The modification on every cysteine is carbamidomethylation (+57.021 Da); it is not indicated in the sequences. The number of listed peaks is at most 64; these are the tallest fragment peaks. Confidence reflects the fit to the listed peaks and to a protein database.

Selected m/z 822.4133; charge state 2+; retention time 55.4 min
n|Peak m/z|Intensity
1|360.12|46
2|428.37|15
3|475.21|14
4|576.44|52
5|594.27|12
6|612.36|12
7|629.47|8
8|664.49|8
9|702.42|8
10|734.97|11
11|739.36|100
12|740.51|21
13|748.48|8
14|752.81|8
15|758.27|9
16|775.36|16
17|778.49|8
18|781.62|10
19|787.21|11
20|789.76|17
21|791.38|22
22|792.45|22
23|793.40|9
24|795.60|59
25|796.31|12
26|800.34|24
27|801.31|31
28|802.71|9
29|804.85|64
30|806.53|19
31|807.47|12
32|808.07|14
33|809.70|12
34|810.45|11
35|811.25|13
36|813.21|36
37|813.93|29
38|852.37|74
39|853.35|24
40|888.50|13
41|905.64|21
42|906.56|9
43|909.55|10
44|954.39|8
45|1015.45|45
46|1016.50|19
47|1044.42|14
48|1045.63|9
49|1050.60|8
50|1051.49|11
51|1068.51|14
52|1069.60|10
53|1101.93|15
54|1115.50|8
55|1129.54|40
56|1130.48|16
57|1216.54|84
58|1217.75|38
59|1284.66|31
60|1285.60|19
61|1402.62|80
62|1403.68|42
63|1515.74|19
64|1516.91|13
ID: KLWSNYLYTDNAR, 99%
PTMs: none
Chemical formula: C75H110N20O22
Theoretical neutral mass: 1642.8104 Da
Precursor mass error: +1.0 ppm
Share of listed intensity explained: 64%
Bonds covered: 10 of 12
From protein: Nebulin (Neb, A0A571BF58)
Location: 5843-5855
Protein's organism: Mus musculus
Precursor neutral mass: 1642.812 Da
Residues whose order the peaks leave open: N11-R13
Peak annotations:
360.12: y3+
475.21: y4+
739.36: y6+
852.37: y7+
1015.45: y8+
1129.54: y9+
1216.54: y10+
1402.62: y11+
1515.74: y12+
758.27: y12++
428.37: b3+
629.47: b5+
792.45: b6+
905.64: b7+
1068.51: b8+
1284.66: b10+
612.36: b5-NH3+
775.36: b6-NH3+
888.50: b7-NH3+
1050.60: b8-H2O+
1051.49: b8-NH3+
576.44: y5+ or b9-H2O++
813.21: precursor-H2O++
740.51: y6+ isotope
793.40: b6+ isotope
853.35: y7+ isotope
906.56: b7+ isotope
1016.50: y8+ isotope
1069.60: b8+ isotope
1130.48: y9+ isotope
1285.60: b10+ isotope
1403.68: y11+ isotope
1516.91: y12+ isotope

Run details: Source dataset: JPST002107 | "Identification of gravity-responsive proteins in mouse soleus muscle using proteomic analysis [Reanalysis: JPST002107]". Source species: Mus musculus. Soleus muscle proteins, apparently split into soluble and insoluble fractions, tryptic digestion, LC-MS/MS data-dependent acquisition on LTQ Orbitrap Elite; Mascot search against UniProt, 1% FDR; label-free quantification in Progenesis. The sample: strain: C57BL/6J; material: soleus muscle; treatment: hindlimb unloading. Peptides were generated by digestion with trypsin. Spectra from LTQ Orbitrap Elite. Low-resolution MS/MS; allow 0.5 m/z on fragment masses.